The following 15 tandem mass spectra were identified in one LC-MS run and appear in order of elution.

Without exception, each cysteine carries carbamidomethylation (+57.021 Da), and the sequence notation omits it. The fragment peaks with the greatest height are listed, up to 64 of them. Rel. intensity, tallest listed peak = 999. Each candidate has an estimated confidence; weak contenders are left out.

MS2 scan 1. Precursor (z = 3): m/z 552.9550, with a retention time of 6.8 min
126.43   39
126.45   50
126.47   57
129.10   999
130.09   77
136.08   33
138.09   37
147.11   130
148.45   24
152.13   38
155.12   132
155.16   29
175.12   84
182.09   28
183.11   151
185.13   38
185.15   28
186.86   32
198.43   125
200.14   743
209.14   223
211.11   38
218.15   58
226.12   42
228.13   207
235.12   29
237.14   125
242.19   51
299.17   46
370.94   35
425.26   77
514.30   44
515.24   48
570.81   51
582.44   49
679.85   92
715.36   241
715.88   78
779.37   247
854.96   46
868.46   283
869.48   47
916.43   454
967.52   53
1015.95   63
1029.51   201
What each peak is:
147.11: y1
218.15: y2
779.37: y7
916.43: y8
1029.51: y9
679.85: y12^2+
715.36: y13^2+
228.13: b2
299.17: b3
129.10: y1-H2O
130.09: y1-NH3
211.11: b2-NH3
200.14: a2
242.19: int KI
Sequence: NLASNKIHCVNSTAK
How sure: very strong
Alternatives: none found
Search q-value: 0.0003
Taxon: Sordaria macrospora

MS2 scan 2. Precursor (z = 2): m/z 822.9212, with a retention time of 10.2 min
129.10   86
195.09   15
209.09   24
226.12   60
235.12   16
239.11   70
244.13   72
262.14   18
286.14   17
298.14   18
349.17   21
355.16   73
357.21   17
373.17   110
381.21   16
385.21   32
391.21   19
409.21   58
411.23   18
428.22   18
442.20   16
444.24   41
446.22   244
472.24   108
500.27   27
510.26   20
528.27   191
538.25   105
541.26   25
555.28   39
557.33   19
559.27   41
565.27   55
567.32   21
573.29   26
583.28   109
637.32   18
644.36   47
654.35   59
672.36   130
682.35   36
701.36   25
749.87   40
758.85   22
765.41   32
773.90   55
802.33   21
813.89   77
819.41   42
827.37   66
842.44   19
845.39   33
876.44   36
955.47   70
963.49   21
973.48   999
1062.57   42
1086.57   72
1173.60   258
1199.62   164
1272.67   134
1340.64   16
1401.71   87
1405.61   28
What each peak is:
262.14: y2
349.17: y3
446.22: y4
583.28: y5
682.35: y6
819.41: y7
876.44: y8
973.48: y9
1086.57: y10
1173.60: y11
1272.67: y12
1401.71: y13
701.36: y13^2+
765.41: y14^2+
244.13: b2
373.17: b3
472.24: b4
559.27: b5
672.36: b6
385.21: b7^2+
963.49: b9
1062.57: b10
1199.62: b11
749.87: b14^2+
129.10: y1-H2O
428.22: y4-H2O
565.27: y5-H2O
955.47: y9-H2O
226.12: b2-H2O
355.16: b3-H2O
541.26: b5-H2O
654.35: b6-H2O
444.24: a4
644.36: a6
195.09: int GH
235.12: int HP
357.21: int KEV
391.21: int PGHV
528.27: int PGHVH
Sequence: DKEVSIPGHVHPSDK
How sure: very strong
Alternatives: none found
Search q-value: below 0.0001
Taxon: Sordaria macrospora

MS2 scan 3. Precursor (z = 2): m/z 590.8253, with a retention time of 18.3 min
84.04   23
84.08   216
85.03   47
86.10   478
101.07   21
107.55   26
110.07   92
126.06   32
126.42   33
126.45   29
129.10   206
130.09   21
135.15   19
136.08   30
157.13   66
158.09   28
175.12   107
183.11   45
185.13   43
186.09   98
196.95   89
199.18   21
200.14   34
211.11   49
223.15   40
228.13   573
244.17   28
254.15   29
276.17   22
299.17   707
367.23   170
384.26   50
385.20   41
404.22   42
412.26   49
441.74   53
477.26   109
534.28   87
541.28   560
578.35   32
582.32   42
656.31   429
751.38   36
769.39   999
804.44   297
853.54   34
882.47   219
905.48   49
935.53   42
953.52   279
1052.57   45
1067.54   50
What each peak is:
175.12: y1
404.22: y3
541.28: y4
656.31: y5
769.39: y6
385.20: y6^2+
882.47: y7
441.74: y7^2+
953.52: y8
477.26: y8^2+
534.28: y9^2+
228.13: b2
299.17: b3
412.26: b4
158.09: y1-NH3
751.38: y6-H2O
211.11: b2-NH3
200.14: a2
384.26: a4
582.32: parent-NH3^2+
157.13: int AI-CO
185.13: int AI
186.09: int NA
84.04: imm Q-NH3
86.10: imm L/I
101.07: imm Q
110.07: imm H
Sequence: LNAILDHTQR
How sure: very strong
Alternatives: none found
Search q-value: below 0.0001
Taxon: Sordaria macrospora

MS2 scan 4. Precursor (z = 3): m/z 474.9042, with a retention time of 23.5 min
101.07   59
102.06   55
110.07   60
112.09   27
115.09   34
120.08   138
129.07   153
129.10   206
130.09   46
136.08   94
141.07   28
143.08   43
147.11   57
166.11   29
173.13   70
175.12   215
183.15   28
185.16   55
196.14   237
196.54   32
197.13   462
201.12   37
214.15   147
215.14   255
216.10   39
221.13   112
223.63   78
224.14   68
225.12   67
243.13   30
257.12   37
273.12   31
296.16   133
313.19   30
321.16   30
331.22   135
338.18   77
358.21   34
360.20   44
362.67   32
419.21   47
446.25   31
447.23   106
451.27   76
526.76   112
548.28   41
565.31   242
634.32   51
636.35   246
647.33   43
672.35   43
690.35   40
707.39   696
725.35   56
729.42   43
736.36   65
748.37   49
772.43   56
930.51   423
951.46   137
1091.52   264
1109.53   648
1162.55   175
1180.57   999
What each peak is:
175.12: y1
331.22: y2
166.11: y2^2+
446.25: y3
223.63: y3^2+
362.67: y5^2+
419.21: y6^2+
951.46: y7
526.76: y8^2+
1109.53: y9
1180.57: y10
647.33: y11^2+
243.13: b2
1091.52: y9-H2O
1162.55: y10-H2O
225.12: b2-H2O
296.16: b3-H2O
102.06: a1
215.14: a2
101.07: int AG-CO
129.07: int AG
216.10: int TN
273.12: int GTN
112.09: imm R-NH3
136.08: imm Y
Sequence: EIAGTNLYDDRR
How sure: very strong
Alternatives: none found
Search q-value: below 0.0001
Taxon: Sordaria macrospora
Looks chimeric with: QIAANIYR (2+), giving b3 313.19, y2 338.18, y3 451.27, y4 565.31, y5 636.35, y6 707.39

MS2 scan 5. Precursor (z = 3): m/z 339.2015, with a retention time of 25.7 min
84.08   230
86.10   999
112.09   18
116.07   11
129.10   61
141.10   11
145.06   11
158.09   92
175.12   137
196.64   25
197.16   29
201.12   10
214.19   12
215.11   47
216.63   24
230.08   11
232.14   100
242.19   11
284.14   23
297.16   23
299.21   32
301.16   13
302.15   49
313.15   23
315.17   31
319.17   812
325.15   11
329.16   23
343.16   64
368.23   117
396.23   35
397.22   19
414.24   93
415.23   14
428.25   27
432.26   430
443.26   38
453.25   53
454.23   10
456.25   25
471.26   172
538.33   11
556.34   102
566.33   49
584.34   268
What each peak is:
175.12: y1
232.14: y2
319.17: y3
432.26: y4
216.63: y4^2+
242.19: b2
299.21: b3
471.26: b5
584.34: b6
158.09: y1-NH3
215.11: y2-NH3
301.16: y3-H2O
302.15: y3-NH3
415.23: y4-NH3
141.10: b3-H2O^2+
396.23: b4-H2O
453.25: b5-H2O
454.23: b5-NH3
566.33: b6-H2O
214.19: a2
443.26: a5
556.34: a6
145.06: int SG
201.12: int LS
230.08: int GDG
343.16: int LGDG
84.08: imm K-NH3
86.10: imm L/I
112.09: imm R-NH3
Sequence: KLGDGLLSGR
How sure: very strong
Alternatives: none found
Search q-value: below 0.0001
Taxon: Sordaria macrospora

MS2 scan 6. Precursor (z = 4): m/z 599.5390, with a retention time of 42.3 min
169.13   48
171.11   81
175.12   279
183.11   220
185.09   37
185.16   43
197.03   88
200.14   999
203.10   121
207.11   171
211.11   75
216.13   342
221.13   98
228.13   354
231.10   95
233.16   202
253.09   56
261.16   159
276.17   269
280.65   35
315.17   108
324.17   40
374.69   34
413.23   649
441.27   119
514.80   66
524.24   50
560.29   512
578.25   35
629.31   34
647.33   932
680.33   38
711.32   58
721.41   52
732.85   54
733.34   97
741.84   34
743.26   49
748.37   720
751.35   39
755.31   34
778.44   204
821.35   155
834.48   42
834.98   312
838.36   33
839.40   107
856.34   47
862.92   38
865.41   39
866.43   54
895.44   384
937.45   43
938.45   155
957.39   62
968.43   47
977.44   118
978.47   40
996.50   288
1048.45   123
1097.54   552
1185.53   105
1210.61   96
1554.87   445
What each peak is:
175.12: y1
276.17: y2
413.23: y3
207.11: y3^2+
560.29: y4
280.65: y4^2+
647.33: y5
324.17: y5^2+
748.37: y6
374.69: y6^2+
895.44: y7
996.50: y8
1097.54: y9
1210.61: y10
228.13: b2
315.17: b3
1048.45: b9
1185.53: b10
629.31: y5-H2O
978.47: y8-H2O
968.43: y16-NH3^2+
211.11: b2-NH3
741.84: b13-H2O^2+
200.14: a2
185.09: int TT-H2O
203.10: int TT
216.13: int SK
231.10: int TE
253.09: int DH
Sequence: NLSKTEMEDHLTTFTSFHTR
How sure: very strong
Alternatives: none found
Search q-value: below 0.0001
Taxon: Sordaria macrospora

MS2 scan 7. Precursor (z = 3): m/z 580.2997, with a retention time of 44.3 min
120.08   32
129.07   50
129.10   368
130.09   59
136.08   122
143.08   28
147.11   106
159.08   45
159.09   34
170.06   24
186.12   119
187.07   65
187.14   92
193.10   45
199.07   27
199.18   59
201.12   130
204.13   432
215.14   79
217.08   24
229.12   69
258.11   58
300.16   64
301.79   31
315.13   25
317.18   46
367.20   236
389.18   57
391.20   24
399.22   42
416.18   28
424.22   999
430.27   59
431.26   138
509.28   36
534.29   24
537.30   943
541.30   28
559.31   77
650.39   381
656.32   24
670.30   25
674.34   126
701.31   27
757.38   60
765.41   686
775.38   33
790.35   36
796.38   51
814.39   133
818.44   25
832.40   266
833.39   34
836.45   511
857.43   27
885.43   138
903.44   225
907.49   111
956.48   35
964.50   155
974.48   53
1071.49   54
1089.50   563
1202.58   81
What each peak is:
147.11: y1
204.13: y2
367.20: y3
424.22: y4
537.30: y5
650.39: y6
765.41: y7
836.45: y8
907.49: y9
964.50: y10
317.18: b3
430.27: b4
559.31: b5
674.34: b6
775.38: b7
832.40: b8
903.44: b9
974.48: b10
1089.50: b11
1202.58: b12
129.10: y1-H2O
130.09: y1-NH3
186.12: y2-H2O
818.44: y8-H2O
300.16: b3-NH3
541.30: b5-H2O
656.32: b6-H2O
757.38: b7-H2O
814.39: b8-H2O
885.43: b9-H2O
1071.49: b11-H2O
129.07: int GA
143.08: int AA
159.08: int TG
187.07: int AD
187.14: int TI-CO
199.07: int DT-H2O
201.12: int DI-CO
215.14: int TI
217.08: int DT
229.12: int DI
258.11: int AAD
315.13: int GAAD
391.20: int LGYG
399.22: int DILG
136.08: imm Y
Sequence: SKTIEDTGAADILGYGK
How sure: very strong
Alternatives: none found
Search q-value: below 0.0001
Taxon: Sordaria macrospora

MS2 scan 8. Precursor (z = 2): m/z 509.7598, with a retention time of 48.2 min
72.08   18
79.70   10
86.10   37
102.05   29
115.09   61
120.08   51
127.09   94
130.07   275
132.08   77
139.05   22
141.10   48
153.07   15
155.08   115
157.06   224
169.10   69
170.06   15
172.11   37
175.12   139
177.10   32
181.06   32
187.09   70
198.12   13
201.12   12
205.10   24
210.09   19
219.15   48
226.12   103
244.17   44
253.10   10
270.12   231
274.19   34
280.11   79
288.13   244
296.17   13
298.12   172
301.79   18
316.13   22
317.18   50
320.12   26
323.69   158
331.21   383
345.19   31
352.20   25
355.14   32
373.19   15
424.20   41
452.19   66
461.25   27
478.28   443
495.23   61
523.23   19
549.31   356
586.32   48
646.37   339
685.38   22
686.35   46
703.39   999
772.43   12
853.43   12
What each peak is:
175.12: y1
274.19: y2
331.21: y3
478.28: y4
549.31: y5
646.37: y6
323.69: y6^2+
703.39: y7
352.20: y7^2+
316.13: b2
461.25: y4-NH3
686.35: y7-NH3
298.12: b2-H2O
355.14: b3-H2O
452.19: b4-H2O
523.23: b5-H2O
102.05: a1
288.13: a2
127.09: int GP-CO
141.10: int PA-CO
155.08: int GP
169.10: int PA
177.10: int FG-CO
205.10: int FG
226.12: int GPA
373.19: int GPAF
72.08: imm V
120.08: imm F
Sequence: EWGPAFGVR
How sure: very strong
Alternatives: none found
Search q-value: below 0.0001
Taxon: Sordaria macrospora

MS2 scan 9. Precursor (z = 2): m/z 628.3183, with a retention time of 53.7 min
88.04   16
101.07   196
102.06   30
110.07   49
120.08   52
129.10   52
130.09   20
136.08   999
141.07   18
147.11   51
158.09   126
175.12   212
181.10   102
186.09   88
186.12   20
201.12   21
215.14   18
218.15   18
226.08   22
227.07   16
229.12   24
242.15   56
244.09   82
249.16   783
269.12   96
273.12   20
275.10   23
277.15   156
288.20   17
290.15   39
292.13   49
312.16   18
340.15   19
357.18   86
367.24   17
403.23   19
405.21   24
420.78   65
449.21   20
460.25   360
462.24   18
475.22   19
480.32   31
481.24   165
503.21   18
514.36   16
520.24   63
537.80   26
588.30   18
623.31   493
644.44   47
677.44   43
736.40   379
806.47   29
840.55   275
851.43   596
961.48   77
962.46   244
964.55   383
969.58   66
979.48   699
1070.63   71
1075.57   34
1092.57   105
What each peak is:
175.12: y1
290.15: y2
403.23: y3
460.25: y4
623.31: y5
312.16: y5^2+
736.40: y6
851.43: y7
979.48: y8
1092.57: y9
277.15: b2
405.21: b3
520.24: b4
158.09: y1-NH3
273.12: y2-NH3
961.48: y8-H2O
962.46: y8-NH3
481.24: y8-H2O^2+
503.21: b4-NH3
249.16: a2
201.12: int DL-CO
229.12: int DL
242.15: int LQ
244.09: int QD
357.18: int LQD
88.04: imm D
101.07: imm Q
136.08: imm Y
Sequence: YLQDLYGLDR
How sure: very strong
Alternatives: none found
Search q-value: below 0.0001
Taxon: Sordaria macrospora

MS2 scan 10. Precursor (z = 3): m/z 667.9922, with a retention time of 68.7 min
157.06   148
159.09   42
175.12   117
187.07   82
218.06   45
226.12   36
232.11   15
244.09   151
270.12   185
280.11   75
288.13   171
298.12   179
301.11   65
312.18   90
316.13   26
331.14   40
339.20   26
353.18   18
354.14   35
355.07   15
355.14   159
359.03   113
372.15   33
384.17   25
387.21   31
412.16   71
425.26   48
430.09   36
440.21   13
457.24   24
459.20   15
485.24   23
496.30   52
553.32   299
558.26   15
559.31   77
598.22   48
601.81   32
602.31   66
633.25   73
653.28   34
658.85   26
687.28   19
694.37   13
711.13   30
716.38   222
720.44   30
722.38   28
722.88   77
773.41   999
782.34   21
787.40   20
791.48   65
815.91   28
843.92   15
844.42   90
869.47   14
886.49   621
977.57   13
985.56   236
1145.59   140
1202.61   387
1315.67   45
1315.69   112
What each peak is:
175.12: y1
312.18: y2
425.26: y3
496.30: y4
553.32: y5
716.38: y6
773.41: y7
387.21: y7^2+
886.49: y8
985.56: y9
1145.59: y10
1202.61: y11
601.81: y11^2+
1315.69: y12
722.38: y14^2+
843.92: y17^2+
316.13: b2
687.28: b7
869.47: y8-NH3
298.12: b2-H2O
355.14: b3-H2O
412.16: b4-H2O
598.22: b6-H2O
782.34: b8-H2O
288.13: a2
187.07: int GE
218.06: int GC
244.09: int GGE
301.11: int GGEG
331.14: int LGC
159.09: imm W
Sequence: EWGGEGALGCVLGYGALHR
How sure: very strong
Alternatives: none found
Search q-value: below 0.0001
Taxon: Sordaria macrospora

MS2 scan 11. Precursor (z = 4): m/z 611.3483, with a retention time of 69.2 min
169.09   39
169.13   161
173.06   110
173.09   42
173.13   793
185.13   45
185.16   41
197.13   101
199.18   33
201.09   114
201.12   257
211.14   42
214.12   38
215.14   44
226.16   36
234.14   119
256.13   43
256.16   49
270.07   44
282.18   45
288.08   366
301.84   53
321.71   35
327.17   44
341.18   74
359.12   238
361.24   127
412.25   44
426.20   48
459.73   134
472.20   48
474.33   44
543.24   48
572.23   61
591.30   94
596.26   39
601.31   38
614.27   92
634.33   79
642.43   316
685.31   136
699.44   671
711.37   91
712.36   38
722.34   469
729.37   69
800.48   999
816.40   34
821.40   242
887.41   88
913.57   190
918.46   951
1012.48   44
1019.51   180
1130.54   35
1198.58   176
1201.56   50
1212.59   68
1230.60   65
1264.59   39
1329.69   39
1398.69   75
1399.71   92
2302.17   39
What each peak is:
361.24: y3
474.33: y4
642.43: y6
321.71: y6^2+
699.44: y7
800.48: y8
913.57: y9
201.12: b2
1230.60: b12
1329.69: b13
341.18: b4-H2O
1398.69: b14-H2O
1399.71: b14-NH3
173.13: a2
185.13: int AL
197.13: int IT-H2O
215.14: int IT
226.16: int PK
256.13: int TGP
282.18: int PAI
327.17: int TGPA
Sequence: SLSALESPKETSVSIITGPAITLK
How sure: strong
Alternatives: none found
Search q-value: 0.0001
Taxon: Sordaria macrospora

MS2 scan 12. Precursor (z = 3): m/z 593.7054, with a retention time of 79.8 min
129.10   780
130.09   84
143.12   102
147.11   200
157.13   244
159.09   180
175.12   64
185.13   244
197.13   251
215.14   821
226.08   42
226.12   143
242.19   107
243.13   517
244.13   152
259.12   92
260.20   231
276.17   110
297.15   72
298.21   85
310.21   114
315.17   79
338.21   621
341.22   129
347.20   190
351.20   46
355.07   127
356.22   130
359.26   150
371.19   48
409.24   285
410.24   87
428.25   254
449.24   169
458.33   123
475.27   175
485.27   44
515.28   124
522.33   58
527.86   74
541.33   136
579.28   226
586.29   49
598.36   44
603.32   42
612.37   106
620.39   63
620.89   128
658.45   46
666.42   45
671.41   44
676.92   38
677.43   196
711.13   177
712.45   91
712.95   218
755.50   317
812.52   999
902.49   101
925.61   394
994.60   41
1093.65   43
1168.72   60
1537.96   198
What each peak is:
147.11: y1
260.20: y2
359.26: y3
458.33: y4
658.45: y6
755.50: y7
812.52: y8
925.61: y9
1168.72: y11
620.39: y12^2+
676.92: y13^2+
712.45: y14^2+
243.13: b2
356.22: b3
129.10: y1-H2O
130.09: y1-NH3
242.19: y2-H2O
338.21: b3-H2O
409.24: b4-H2O
522.33: b5-H2O
215.14: a2
157.13: int LA-CO
185.13: int LA
244.13: int DK
298.21: int LLA
315.17: int ADK
371.19: int ALAD
428.25: int LADK
Sequence: ELLALADKIGPSIVVLK
How sure: very strong
Alternatives: none found
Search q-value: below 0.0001
Taxon: Sordaria macrospora

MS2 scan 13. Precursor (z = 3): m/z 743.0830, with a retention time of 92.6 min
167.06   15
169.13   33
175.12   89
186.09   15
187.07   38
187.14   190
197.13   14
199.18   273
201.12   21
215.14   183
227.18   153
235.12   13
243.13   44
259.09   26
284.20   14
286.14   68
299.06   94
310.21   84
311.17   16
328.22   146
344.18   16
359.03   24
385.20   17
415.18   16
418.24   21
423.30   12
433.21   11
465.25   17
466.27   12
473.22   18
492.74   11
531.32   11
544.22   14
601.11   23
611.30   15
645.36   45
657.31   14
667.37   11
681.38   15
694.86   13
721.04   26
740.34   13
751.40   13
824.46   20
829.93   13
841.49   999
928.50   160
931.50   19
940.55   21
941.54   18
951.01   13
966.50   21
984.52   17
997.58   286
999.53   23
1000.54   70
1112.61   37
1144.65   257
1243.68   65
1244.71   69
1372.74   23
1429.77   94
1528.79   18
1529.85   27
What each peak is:
175.12: y1
418.24: y3
531.32: y4
645.36: y5
841.49: y7
940.55: y8
997.58: y9
1144.65: y10
1372.74: y12
1429.77: y13
227.18: b2
328.22: b3
984.52: b9
824.46: y7-NH3
310.21: b3-H2O
423.30: b4-H2O
681.38: b6-H2O
966.50: b9-H2O
199.18: a2
169.13: int VP-CO
187.07: int GE
187.14: int LT-CO
197.13: int VP
215.14: int LT
243.13: int LE
259.09: int EE
286.14: int EVG
311.17: int PVN
344.18: int TLE
385.20: int VGEV
415.18: int EEVG
473.22: int TLEE
Sequence: LLTLEEVGEVFGVPVNLKDR
How sure: very strong
Alternatives: none found
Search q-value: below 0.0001
Taxon: Sordaria macrospora

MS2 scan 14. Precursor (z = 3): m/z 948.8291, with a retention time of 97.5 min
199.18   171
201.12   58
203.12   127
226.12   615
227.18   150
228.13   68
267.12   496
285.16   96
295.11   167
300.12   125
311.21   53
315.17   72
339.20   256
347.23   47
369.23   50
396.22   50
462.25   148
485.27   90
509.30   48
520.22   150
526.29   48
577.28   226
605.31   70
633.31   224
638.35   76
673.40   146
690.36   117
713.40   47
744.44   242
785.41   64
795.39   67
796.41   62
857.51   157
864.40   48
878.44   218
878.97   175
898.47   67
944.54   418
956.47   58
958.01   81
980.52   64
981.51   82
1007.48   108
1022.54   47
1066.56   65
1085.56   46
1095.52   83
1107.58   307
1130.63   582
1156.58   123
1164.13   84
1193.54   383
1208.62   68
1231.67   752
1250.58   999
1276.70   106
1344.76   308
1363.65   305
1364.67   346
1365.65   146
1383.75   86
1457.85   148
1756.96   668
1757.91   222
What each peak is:
347.23: y3
462.25: y4
577.28: y5
690.36: y6
878.44: y8
1007.48: y9
1193.54: y11
1250.58: y12
1363.65: y13
227.18: b2
485.27: b5
898.47: b8
980.52: b9-NH3
1066.56: b10-H2O
199.18: a2
228.13: int IGG
285.16: int ING
315.17: int SIN
1364.67: y13 M+1
Sequence: LINGSINWVSINAVIGGEESTIDDTVK
How sure: strong
Alternatives: none found
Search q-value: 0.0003
Taxon: Sordaria macrospora

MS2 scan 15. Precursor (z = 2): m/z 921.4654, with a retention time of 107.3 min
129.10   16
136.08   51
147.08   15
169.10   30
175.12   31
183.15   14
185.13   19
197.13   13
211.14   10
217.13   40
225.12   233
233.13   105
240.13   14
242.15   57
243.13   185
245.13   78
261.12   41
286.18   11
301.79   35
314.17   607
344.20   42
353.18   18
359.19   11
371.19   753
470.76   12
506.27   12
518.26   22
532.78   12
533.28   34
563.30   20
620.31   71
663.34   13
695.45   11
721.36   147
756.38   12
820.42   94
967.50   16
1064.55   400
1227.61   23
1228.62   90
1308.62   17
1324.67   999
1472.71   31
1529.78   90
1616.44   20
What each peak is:
175.12: y1
506.27: y4
563.30: y5
620.31: y6
721.36: y7
820.42: y8
967.50: y9
1064.55: y10
532.78: y10^2+
1227.61: y11
1324.67: y12
243.13: b2
314.17: b3
371.19: b4
518.26: b5
756.38: y14-NH3^2+
225.12: b2-H2O
353.18: b4-H2O
286.18: a3
169.10: int PA
185.13: int IA
217.13: int FP-CO
233.13: int PY-CO
242.15: int IAG
245.13: int FP
261.12: int PY
344.20: int PFV
136.08: imm Y
Sequence: [Acetyl]-SIAGFPYPFVTGGPAYR
How sure: very strong
Alternatives: none found
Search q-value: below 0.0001
Taxon: Sordaria macrospora

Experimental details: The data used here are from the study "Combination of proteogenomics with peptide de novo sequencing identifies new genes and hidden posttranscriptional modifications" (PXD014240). Species: Sordaria macrospora. Sample details: strain: R19027 (wild type); genotype: wild type; genome: PRJNA391581; material: mycelium; time: 7 days; medium: BMM liquid medium; method: trypsin digestion, pH 8. For digestion, trypsin was used.